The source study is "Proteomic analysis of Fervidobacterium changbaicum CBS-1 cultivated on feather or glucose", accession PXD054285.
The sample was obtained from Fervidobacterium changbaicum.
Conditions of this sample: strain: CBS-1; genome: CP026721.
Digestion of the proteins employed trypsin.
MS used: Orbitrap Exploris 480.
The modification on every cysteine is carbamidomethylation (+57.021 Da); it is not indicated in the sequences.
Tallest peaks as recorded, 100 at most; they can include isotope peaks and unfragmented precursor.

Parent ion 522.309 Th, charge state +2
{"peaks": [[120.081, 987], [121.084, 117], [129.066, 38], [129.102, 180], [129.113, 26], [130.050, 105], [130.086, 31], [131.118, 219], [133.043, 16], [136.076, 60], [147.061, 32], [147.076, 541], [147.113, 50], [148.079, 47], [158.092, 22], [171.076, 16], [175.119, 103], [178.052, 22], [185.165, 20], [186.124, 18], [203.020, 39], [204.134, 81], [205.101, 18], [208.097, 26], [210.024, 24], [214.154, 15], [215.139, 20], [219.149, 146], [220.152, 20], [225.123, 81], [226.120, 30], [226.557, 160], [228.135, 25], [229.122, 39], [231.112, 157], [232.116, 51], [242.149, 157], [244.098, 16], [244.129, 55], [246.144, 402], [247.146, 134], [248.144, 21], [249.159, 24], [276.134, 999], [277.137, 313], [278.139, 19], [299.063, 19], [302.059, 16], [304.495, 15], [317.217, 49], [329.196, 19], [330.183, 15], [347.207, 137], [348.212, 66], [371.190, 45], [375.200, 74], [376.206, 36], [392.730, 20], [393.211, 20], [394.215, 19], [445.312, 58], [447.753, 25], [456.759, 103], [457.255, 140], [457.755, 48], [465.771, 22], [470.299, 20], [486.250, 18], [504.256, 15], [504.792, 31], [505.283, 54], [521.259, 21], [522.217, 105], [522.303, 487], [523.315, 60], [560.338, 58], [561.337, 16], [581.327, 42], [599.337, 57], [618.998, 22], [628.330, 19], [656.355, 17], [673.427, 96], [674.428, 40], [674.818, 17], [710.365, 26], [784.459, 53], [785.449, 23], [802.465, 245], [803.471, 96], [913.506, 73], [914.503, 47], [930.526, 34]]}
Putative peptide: LQELDKLGK (confidence 99%)
Modified residues: none
Chemical formula: C46H82N12O15
Matched intensity: 22%
Backbone bonds with an ion: 8 of 8
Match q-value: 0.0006
Protein match: PLP-dependent aminotransferase family protein (CBS1_01045, A0ABX5QUP2)
Measured neutral mass: 1042.603 Da
Order not shown by the fragments: none
Fragment annotation:
802.465: y7
129.102: y1-H2O
242.149: b2
457.255: y8-NH3^2+
456.759: y8-H2O^2+
673.427: y6
803.471: y7 isotope
204.134: y2
225.123: b2-NH3
913.506: y8-NH3
560.338: y5
445.312: y4
784.459: y7-H2O
147.113: y1
317.217: y3
457.755: y8-NH3^2+ isotope
914.503: y8-NH3 isotope
371.190: b3
674.428: y6 isotope
930.526: y8
130.086: y1-NH3
710.365: b6-NH3
465.771: y8^2+
392.730: y7-H2O^2+
470.299: internal LDKL
186.124: y2-H2O
561.337: y5 isotope
214.154: a2